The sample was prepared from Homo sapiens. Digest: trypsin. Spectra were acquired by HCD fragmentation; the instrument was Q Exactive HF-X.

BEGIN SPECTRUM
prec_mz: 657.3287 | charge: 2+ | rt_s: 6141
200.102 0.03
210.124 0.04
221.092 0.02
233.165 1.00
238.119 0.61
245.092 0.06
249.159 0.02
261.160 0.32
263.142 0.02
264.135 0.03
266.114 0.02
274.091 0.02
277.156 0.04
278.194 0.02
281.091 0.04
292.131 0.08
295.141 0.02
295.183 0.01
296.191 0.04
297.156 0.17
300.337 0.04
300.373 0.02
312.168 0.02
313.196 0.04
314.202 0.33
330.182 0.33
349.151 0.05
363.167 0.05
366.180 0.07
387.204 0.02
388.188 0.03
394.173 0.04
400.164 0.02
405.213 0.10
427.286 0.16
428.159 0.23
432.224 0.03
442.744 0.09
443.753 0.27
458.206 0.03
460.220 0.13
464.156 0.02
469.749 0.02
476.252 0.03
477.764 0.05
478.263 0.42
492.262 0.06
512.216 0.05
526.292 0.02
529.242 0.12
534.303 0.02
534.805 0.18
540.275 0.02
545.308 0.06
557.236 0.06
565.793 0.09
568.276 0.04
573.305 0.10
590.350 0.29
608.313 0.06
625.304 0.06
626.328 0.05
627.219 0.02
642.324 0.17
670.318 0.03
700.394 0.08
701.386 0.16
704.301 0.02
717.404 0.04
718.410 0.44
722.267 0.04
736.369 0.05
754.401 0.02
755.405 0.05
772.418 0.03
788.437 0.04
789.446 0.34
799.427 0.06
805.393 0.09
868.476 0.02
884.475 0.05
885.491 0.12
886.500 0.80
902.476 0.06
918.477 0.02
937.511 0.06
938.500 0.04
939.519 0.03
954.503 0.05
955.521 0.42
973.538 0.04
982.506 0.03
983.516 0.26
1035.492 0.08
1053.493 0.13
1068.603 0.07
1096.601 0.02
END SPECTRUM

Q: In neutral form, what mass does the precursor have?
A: In daltons, 1312.643, from (m/z − 1.00728) × 2.

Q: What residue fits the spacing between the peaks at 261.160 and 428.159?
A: A gap of 166.999 fits serine (S) with phosphorylation, residue mass 166.998.

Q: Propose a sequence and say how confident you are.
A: FLS(ph)PAQYLYK(+4)
Conf.: 0.99

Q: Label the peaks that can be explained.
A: 200.102 internal AQ | 233.165 a2 | 249.159 internal YL-CO | 261.160 b2 | 264.135 internal QY-CO | 277.156 internal YL | 281.091 internal LS(ph) | 292.131 internal QY | 296.191 y2-H2O | 297.156 internal PAQ | 314.202 y2 | 330.182 b3-H3PO4 | 363.167 internal AQY | 400.164 a3 | 405.213 internal QYL | 427.286 y3 | 428.159 b3 | 443.753 y7^2 | 460.220 internal PAQY | 464.156 internal S(ph)PAQ | 476.252 internal AQYL | 478.263 y8-H3PO4^2 | 534.805 y9-H3PO4^2 | 568.276 internal QYLY | 573.305 internal PAQYL | 590.350 y4 | 626.328 b6-H3PO4 | 701.386 y5-NH3 | 718.410 y5 | 736.369 internal PAQYLY | 772.418 y6-NH3 | 789.446 y6 | 886.500 y7 | 902.476 b8-H3PO4 | 955.521 y8-H3PO4 | 1035.492 y8-H2O | 1053.493 y8 | 1068.603 y9-H3PO4